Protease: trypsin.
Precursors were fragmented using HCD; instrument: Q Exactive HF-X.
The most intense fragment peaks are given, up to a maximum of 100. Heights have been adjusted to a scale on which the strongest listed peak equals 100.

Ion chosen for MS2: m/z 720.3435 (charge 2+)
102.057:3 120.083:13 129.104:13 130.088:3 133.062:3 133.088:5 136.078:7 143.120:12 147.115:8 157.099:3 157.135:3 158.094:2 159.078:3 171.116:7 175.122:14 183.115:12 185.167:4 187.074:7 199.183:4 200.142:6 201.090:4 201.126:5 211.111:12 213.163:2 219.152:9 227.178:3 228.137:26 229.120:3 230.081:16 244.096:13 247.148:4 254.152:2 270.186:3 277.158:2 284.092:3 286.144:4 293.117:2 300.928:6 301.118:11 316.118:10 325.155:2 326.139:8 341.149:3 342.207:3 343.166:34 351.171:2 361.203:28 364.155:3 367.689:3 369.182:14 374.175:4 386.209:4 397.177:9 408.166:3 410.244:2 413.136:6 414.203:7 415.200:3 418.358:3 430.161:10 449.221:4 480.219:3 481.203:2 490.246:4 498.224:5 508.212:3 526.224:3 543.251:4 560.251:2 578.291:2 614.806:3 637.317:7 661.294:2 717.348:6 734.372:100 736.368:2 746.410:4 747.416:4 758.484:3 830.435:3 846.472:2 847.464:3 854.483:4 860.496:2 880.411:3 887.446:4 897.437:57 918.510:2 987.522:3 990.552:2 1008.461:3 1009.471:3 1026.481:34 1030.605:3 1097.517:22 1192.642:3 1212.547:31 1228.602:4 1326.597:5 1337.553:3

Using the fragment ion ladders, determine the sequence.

With a charge of 2+, the precursor at m/z 720.3435 amounts to 1438.672 Da as a neutral molecule.

y series, reading in from the C-terminus, initial value water plus a proton (19.018):
y1 175.122: +156.104 = R
y2 361.203: +186.081 = W
y3 490.246: +129.043 = E
y4 637.317: +147.071 = F
y5 734.372: +97.055 = P
y6 897.437: +163.065 = Y
y7 1026.481: +129.044 = E
y8 1097.517: +71.036 = A
y9 1212.547: +115.030 = D
y10 1326.597: +114.050 = N
Step from the final y ion to the whole peptide (MH+): 113.08 = L/I

In the b series, reading runs from the N-terminus and begins at a proton (1.007):
b2 228.137: +227.130 = a gap (could be A + R, or L/I + N, or Q + V, in either order)
b3 343.166: +115.029 = D
b4 414.203: +71.037 = A
b5 543.251: +129.048 = E

So the match is LNDAEYPFEWR, and its mass works out to 1438.652 Da. The steps do not tell L from I, so the letters chosen there are not shown by the ladders.

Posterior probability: 0.99
Marked peaks:
175.122  y1
361.203  y2
490.246  y3
637.317  y4
734.372  y5
367.689  y5^2+
897.437  y6
449.221  y6^2+
1026.481  y7
1097.517  y8
1212.547  y9
1326.597  y10
228.137  b2
343.166  b3
414.203  b4
543.251  b5
158.094  y1-17
717.348  y5-17
880.411  y6-17
1008.461  y7-18
211.111  b2-17
325.155  b3-18
326.139  b3-17
397.177  b4-17
526.224  b5-17
200.142  a2
386.209  a4
159.078  int. DA-28
187.074  int. DA
201.090  int. AE
230.081  int. ND
293.117  int. EY
301.118  int. NDA
316.118  int. DAE
364.155  int. AEY
374.175  int. PFE
430.161  int. NDAE
102.057  immonium E
120.083  immonium F
136.078  immonium Y
1009.471  y7-18 13C